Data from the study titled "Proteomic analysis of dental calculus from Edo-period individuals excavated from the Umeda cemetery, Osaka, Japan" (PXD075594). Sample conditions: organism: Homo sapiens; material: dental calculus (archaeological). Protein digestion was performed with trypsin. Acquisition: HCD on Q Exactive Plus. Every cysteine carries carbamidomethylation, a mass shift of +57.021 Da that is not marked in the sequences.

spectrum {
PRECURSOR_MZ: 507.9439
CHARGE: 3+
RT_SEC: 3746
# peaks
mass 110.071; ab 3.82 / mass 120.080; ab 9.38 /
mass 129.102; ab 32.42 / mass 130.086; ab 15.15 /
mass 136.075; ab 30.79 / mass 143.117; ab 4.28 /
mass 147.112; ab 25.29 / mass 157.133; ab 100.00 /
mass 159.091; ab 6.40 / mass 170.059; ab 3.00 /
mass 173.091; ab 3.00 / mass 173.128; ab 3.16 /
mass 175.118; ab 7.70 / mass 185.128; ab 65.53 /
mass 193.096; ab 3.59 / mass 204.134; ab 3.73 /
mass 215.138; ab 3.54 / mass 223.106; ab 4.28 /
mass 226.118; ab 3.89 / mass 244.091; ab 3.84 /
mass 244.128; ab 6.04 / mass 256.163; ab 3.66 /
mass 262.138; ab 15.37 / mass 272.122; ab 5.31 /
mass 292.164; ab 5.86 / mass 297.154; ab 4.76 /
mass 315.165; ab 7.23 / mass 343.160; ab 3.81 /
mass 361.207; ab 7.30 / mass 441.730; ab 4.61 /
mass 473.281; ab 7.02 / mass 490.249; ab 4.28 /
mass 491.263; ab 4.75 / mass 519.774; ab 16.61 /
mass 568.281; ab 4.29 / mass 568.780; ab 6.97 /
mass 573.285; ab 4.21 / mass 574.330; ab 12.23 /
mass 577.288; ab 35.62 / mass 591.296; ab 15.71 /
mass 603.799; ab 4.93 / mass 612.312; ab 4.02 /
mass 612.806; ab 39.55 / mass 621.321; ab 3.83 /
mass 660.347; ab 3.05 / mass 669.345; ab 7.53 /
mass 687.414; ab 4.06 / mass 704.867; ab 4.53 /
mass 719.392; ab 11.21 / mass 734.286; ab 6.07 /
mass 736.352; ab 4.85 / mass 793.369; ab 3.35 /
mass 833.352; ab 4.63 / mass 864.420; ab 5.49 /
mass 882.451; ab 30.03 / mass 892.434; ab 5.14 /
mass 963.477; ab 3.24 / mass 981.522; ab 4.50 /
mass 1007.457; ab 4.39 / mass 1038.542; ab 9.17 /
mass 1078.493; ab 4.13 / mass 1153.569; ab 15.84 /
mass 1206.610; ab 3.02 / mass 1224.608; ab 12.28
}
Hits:
* LAIAN(deam)GVYKTEVDK (confidence 99%)
Mods: deamidation on N5
Error: +0.8 ppm
Neutral mass: 1520.810 Da
Order taken from the database: none
Peak identities: 147.11 -> y1 | 262.14 -> y2 | 361.21 -> y3 | 490.25 -> y4 | 591.30 -> y5 | 719.39 -> y6 | 882.45 -> y7 | 441.73 -> y7^2 | 981.52 -> y8 | 491.26 -> y8^2 | 1038.54 -> y9 | 519.77 -> y9^2 | 1153.57 -> y10 | 577.29 -> y10^2 | 1224.61 -> y11 | 612.81 -> y11^2 | 669.35 -> y12^2 | 704.87 -> y13^2 | 185.13 -> b2 | 129.10 -> y1-H2O | 130.09 -> y1-NH3 | 244.13 -> y2-H2O | 573.29 -> y5-H2O | 568.28 -> y10-H2O^2 | 568.78 -> y10-NH3^2 | 603.80 -> y11-H2O^2 | 660.35 -> y12-H2O^2 | 157.13 -> a2 | 244.09 -> AN(deam)G internal | 256.16 -> AIA internal | 272.12 -> N(deam)GV internal | 292.16 -> YK internal | 343.16 -> AN(deam)GV internal | 136.08 -> immonium Y